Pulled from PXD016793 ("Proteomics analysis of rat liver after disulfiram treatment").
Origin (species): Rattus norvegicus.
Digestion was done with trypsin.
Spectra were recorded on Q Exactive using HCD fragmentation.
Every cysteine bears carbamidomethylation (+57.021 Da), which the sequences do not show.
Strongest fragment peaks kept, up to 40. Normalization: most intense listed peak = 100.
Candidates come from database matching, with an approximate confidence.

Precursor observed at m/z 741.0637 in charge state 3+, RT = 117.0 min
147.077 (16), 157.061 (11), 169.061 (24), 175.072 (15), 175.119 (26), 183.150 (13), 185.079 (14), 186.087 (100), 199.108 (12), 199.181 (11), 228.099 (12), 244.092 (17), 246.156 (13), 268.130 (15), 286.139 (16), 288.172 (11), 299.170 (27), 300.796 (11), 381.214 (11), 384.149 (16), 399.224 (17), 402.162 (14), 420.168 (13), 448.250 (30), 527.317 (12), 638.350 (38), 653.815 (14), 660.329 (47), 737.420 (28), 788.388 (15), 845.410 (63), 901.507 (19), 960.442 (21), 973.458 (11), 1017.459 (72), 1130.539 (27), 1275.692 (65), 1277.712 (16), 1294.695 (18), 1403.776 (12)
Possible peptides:
#1 SSSGTPTSIKPVDNLVSGFSLK [good]
Mods: none; Molecular formula: C97H161N25O34; Precursor error: +2.5 ppm; Share of listed intensity explained: 33%; Bond coverage: 6 of 21; Protein: Plasma kallikrein (Klkb1, P14272); Neutral mass: 2220.169 Da
Peaks accounted for:
- a2+, 147.077
- b2-H2O+, 157.061
- b2+, 175.072
- b3-H2O+, 244.092
- PTS-H2O internal, 268.130
- PTS internal, 286.139
- PTSI internal, 399.224
- b5-H2O+, 402.162
- b5+, 420.168
- PTSIK internal, 527.317
- y6+, 638.350
- y7+, 737.420
- y17++, 901.507
- y12+, 1275.692
- y13+, 1403.776